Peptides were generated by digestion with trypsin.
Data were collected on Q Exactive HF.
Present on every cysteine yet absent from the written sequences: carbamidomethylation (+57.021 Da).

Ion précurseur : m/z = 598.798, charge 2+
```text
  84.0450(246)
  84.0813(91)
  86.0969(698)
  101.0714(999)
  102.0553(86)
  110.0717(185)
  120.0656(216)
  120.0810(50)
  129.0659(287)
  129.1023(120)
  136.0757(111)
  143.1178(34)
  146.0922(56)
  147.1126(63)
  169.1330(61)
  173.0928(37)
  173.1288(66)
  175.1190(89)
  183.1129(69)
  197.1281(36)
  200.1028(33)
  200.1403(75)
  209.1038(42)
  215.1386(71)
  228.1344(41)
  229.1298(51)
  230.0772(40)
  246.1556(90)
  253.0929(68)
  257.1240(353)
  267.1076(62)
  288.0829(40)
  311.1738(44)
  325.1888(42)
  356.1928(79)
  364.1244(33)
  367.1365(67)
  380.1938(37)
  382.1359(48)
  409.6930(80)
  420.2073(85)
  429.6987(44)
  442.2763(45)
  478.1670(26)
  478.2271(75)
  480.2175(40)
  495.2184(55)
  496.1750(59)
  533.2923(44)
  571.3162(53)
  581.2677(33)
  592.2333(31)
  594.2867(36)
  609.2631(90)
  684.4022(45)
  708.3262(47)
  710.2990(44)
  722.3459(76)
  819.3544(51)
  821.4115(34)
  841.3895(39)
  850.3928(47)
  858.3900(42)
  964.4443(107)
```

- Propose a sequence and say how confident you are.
  1. GAQVIEHDNLT (99%)

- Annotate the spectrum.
  84.0450: E-H2O immonium; 86.0969: L/I immonium; 101.0714: a2; 102.0553: y1-H2O; 110.0717: H immonium; 120.0656: y1; 129.0659: b2; 200.1028: internal AQ; 200.1403: internal QV-CO; 215.1386: y2-H2O; 228.1344: internal QV; 229.1298: a3; 230.0772: internal DN; 253.0929: internal HD; 257.1240: b3; 267.1076: internal EH; 356.1928: b4; 364.1244: internal EHD-H2O; 367.1365: internal HDN; 380.1938: internal IEH; 382.1359: internal EHD; 480.2175: internal HDNL; 495.2184: internal IEHD; 496.1750: internal EHDN; 581.2677: y5-H2O; 710.2990: y6-H2O; 850.3928: b8; 964.4443: b9

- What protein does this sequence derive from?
  Uncharacterized protein (LOC100805680, A0A0R0FL97), residues 349 to 359; it is shared, with other genes numbering 1.

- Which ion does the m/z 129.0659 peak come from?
  Ion: b2. m/z: 129.0659. Corresponds to the first 2 residues (GA), charge 1+.

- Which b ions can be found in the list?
  b2, b3, b4, b8 and b9.